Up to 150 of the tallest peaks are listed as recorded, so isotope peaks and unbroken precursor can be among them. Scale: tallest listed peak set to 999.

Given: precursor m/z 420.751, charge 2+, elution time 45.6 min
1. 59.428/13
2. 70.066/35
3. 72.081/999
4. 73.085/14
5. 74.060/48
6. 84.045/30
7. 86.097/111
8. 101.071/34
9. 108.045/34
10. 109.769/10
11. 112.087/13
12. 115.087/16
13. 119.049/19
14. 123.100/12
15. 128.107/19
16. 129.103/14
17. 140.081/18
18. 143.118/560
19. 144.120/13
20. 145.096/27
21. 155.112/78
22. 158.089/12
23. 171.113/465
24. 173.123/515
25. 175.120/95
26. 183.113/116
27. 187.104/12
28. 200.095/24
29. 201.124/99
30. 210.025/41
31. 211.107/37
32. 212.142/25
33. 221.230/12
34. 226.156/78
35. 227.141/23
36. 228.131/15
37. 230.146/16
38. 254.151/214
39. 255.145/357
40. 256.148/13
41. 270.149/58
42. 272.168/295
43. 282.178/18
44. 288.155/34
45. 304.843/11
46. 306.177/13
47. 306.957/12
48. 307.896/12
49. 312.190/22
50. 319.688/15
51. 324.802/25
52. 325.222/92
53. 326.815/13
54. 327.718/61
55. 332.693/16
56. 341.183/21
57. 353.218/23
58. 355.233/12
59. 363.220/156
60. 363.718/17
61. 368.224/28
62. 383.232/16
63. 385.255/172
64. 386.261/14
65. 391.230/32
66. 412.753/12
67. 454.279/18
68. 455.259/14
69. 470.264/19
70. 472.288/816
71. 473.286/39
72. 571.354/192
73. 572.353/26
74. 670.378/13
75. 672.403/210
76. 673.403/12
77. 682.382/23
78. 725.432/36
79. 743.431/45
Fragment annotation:
70.07 → P immonium
72.08 → V immonium
73.09 → V immonium 13C
84.05 → E-H2O immonium
86.10 → L/I immonium
112.09 → R-NH3 immonium
158.09 → y1-NH3+
175.12 → y1+
211.11 → b2-NH3+
228.13 → b2+
368.22 → y3-NH3+
385.26 → y3+
386.26 → y3+ 13C
Proposed sequence: NIVEPLR
Confidence: low, 55%
Competing matches: n/a

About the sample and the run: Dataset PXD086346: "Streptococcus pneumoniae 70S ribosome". Sampled organism(s): Streptococcus pneumoniae TIGR4. The sample: strain: TIGR4; material: purified 70S ribosome; genotype: wild type; extract: in-gel trypsin digest, three gel slices. Cleaved with trypsin. Note that the instrument was Q Exactive HF.